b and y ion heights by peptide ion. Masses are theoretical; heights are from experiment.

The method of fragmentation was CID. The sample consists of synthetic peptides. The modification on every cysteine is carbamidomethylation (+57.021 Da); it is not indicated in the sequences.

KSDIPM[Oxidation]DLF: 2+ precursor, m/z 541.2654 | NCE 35
166.086	0.12 y1
279.170	0.03 y2
394.197	0.02 y3
402.184	0.08 b7++
444.245	1.00 b4
458.726	0.38 b8++
638.285	0.85 y5
688.333	0.03 b6
751.370	0.01 y6
803.360	0.14 b7
916.444	0.56 b8

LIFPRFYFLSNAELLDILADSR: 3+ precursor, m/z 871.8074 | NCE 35
262.151	0.11 y2
374.244	0.01 b3
377.178	0.18 y3
448.215	0.33 y4
508.293	0.01 y9++
561.299	0.30 y5
572.814	0.02 y10++
599.345	0.02 b9++
608.333	0.02 y11++
627.398	0.02 b5
642.861	0.03 b10++
665.354	0.02 y12++
674.383	0.15 y6
699.882	0.03 b11++
708.870	0.03 y13++
735.401	0.27 b12++
765.412	0.03 y14++
774.466	0.04 b6
789.410	0.53 y7
799.922	0.42 b13++
838.946	0.03 y15++
856.464	0.55 b14++
902.494	0.33 y8
913.006	0.48 b15++
937.529	0.04 b7
970.519	0.42 b16++
1015.578	0.19 y9
1027.062	0.67 b17++
1083.604	1.00 b18++
1084.598	0.65 b8
1119.122	0.61 b19++
1120.589	0.44 y19++
1144.621	0.15 y10
1176.635	0.26 b20++
1194.123	0.06 y20++
1197.682	0.08 b9
1215.658	0.03 y11
1220.152	0.09 b21++
1284.714	0.02 b10
1329.701	0.02 y12
1398.757	0.02 b11
1416.733	0.01 y13
1469.794	0.02 b12
1598.837	0.02 b13

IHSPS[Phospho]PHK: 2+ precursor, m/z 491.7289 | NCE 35
147.113	0.06 y1
218.121	0.01 b4++
251.150	1.00 b2
274.615	0.02 y4++
284.172	0.04 y2
338.182	0.10 b3
350.147	0.02 b6++
366.657	0.02 y6++
381.224	0.37 y3
418.676	0.26 b7++
435.235	0.90 b4
548.223	0.11 y4
602.233	0.10 b5
645.276	0.07 y5
699.286	0.04 b6
732.308	0.82 y6
836.345	0.27 b7
869.367	0.01 y7

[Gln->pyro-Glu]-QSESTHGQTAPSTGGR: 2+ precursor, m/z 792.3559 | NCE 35
289.162	0.02 y3
328.114	0.02 b3
390.210	0.03 y4
470.194	0.01 b9++
477.242	0.04 y5
534.763	0.26 y11++
574.294	1.00 y6
585.286	0.06 y12++
597.755	0.01 b12++
628.803	0.12 y13++
645.331	0.34 y7
653.253	0.26 b6
693.324	0.03 y14++
710.274	0.15 b7
746.379	0.41 y8
838.333	0.26 b8
874.438	0.16 y9
931.459	0.87 y10
939.380	0.13 b9
1010.417	0.37 b10
1068.518	0.15 y11
1107.470	0.01 b11
1194.502	0.02 b12
1295.550	0.01 b13
1409.593	0.01 b15

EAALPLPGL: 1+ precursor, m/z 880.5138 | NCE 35
272.124	0.02 b3
286.176	0.48 y3
385.208	0.07 b4
399.260	0.01 y4
482.261	0.18 b5
496.313	1.00 y5
595.345	0.91 b6
609.397	0.15 y6
680.434	0.05 y7
692.398	0.03 b7
749.419	0.22 b8

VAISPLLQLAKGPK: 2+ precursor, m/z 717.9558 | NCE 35
244.166	0.04 y2
284.197	0.04 b3
301.187	0.17 y3
371.229	0.10 b4
427.777	0.02 y8++
429.282	0.07 y4
468.282	0.04 b5
484.319	0.04 y9++
500.319	0.10 y5
532.845	0.61 y10++
567.866	0.03 b11++
576.361	0.80 y11++
581.366	0.10 b6
596.377	0.04 b12++
613.403	0.13 y6
632.903	1.00 y12++
644.903	0.06 b13++
668.422	0.34 y13++
694.450	0.09 b7
741.462	0.20 y7
822.508	0.07 b8
854.546	0.21 y8
935.592	0.05 b9
967.630	0.08 y9
1006.630	0.09 b10
1064.683	0.91 y10
1134.724	0.08 b11
1151.715	0.38 y11
1191.746	0.05 b12
1264.799	0.06 y12
1288.799	0.04 b13